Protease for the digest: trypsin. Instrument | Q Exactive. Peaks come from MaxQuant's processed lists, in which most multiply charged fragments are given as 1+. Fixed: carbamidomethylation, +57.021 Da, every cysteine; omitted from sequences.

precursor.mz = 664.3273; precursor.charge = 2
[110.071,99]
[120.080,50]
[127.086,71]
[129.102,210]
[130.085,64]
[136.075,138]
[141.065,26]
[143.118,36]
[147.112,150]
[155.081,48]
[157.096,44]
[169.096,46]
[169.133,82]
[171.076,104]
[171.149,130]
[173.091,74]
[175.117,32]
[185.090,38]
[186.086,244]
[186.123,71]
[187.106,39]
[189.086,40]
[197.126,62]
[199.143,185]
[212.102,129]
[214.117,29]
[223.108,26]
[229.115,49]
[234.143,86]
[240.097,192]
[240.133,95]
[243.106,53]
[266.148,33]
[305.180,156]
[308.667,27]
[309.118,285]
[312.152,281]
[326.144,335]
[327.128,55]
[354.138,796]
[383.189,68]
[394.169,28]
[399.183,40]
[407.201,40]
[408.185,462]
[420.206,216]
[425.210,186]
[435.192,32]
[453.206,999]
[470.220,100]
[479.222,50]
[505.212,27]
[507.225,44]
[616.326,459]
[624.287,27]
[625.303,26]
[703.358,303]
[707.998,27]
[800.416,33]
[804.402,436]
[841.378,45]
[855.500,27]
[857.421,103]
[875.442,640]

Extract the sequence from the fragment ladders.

With a charge of 2+, the precursor at m/z 664.3273 amounts to 1326.640 Da as a neutral molecule.

Here is the y series, read from the C-terminus and starting from water plus a proton (19.018):
y1 147.112: +128.094 = K
y2 234.143: +87.031 = S
y3 305.180: +71.037 = A
y4 420.206: +115.026 = D
y6 616.326: +196.120 = possibly P + V (order not shown)
y7 703.358: +87.032 = S
y8 804.402: +101.044 = T
y9 875.442: +71.040 = A
The gap from the last y ion to the whole peptide (MH+) is 452.21, which corresponds to residues left unassigned

b-ion ladder, read starting at the N-terminus, from a single proton (1.007):
b 240.097: +239.090 = residues left unassigned
b 354.138: +114.041 = N
b 453.206: +99.068 = V

These singly charged ions give only part of the sequence: (239.090 Da)NVATS(196.120 Da)DASK.

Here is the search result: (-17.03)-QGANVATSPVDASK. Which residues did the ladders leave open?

Gap 239.090 -> (-17.03)-QGA (239.091)
Gap 196.120 -> PV (196.121)
Its calculated mass is 1326.642 Da, and the precursor gives 1326.640.

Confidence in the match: secure, 99%
Peak annotations: 129.102 -> y(1)-H2O; 130.085 -> y(1)-NH3; 141.065 -> a(2); 147.112 -> y(1); 155.081 -> internal AT-H2O; 157.096 -> internal SP-CO; 169.133 -> internal PV-CO; 171.076 -> internal TS-H2O; 173.091 -> internal AT; 185.090 -> internal SP; 186.086 -> internal AN; 186.123 -> internal NV-CO; 189.086 -> internal TS; 197.126 -> internal PV; 212.102 -> a(3); 214.117 -> internal NV; 234.143 -> y(2); 240.097 -> b(3); 243.106 -> internal GAN; 305.180 -> y(3); 312.152 -> internal PVD; 326.144 -> a(4); 354.138 -> b(4); 383.189 -> internal PVDA; 399.183 -> internal SPVD; 420.206 -> y(4); 425.210 -> a(5); 435.192 -> b(5)-H2O; 453.206 -> b(5); 470.220 -> internal PVDAS; 616.326 -> y(6); 703.358 -> y(7); 804.402 -> y(8); 875.442 -> y(9)